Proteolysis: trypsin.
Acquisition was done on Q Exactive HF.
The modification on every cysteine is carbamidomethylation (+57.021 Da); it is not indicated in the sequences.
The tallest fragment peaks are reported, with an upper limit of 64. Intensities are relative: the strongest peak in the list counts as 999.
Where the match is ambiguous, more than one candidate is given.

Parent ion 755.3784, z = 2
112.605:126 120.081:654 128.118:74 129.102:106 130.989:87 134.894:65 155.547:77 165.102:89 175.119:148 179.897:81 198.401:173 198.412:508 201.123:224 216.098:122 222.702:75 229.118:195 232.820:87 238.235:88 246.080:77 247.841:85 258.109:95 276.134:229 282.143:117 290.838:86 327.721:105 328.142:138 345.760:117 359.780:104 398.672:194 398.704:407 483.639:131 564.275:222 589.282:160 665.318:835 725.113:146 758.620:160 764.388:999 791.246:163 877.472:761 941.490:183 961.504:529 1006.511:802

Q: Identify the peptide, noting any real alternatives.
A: DLFQELVTSSTNR - 99%

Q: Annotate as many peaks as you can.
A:
175.119,y1
564.275,y5
665.318,y6
764.388,y7
877.472,y8
1006.511,y9
229.118,b2
201.123,a2
216.098,TN internal
258.109,QE internal
276.134,FQ internal
120.081,immonium F